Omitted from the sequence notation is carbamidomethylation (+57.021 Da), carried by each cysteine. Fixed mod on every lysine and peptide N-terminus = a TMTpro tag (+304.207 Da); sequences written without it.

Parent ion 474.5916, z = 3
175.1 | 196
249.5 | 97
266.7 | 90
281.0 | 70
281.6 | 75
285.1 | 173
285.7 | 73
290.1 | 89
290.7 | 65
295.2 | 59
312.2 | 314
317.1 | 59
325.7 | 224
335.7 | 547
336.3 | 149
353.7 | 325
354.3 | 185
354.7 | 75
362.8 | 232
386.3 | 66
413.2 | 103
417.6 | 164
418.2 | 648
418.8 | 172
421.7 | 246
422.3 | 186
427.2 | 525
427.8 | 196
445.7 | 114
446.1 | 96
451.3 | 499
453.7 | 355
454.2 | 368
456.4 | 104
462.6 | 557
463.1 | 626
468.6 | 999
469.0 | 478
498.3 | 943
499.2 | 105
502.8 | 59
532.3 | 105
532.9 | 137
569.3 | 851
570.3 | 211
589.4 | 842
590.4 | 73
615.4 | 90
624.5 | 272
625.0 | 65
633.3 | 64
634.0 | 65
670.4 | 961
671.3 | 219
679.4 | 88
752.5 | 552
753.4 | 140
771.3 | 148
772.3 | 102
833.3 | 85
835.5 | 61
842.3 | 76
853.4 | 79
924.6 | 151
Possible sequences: {"INGYTAWHR": "99%"}
Formula: C59[13C]7H97N17[15N]2O16
Monoisotopic mass: 1420.7536 Da
Precursor mass error: -0.5 ppm
Explained intensity: 62%
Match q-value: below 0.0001
Protein match: Aminopeptidase N (KY5_7107c, A0A291QL00)
Residues: 138-146
Taxon: Streptomyces formicae
Ion assignments: y(1) 175.1, y(4)^2+ 285.1, y(2) 312.2, y(5)^2+ 335.7, b(1) or b(5)-H2O^2+ 418.2, b(5)^2+ 427.2, y(7)^2+ 445.7, b(6)^2+ 463.1, precursor-H2O^3+ 468.6, y(3) 498.3, y(3) isotope 499.2, y(8)^2+ 502.8, b(2) 532.3, y(4) 569.3, y(4) isotope 570.3, b(3) 589.4, b(3) isotope 590.4, b(8)-H2O^2+ 615.4, b(8)^2+ 624.5, y(5) 670.4, y(5) isotope 671.3, b(4) 752.5, b(4) isotope 753.4, y(6) 833.3, b(5)-H2O 835.5, b(5) 853.4, b(6) 924.6

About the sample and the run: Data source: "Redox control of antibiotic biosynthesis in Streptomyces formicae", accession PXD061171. The origin of the sample is Streptomyces formicae. The sample: material: whole-cell biomass; medium: SFM agar; time: 5 days growth. Enzyme: trypsin. MS/MS on Orbitrap Eclipse, fragmentation by CID. Fragment masses are of low resolution, good to about 0.5 m/z.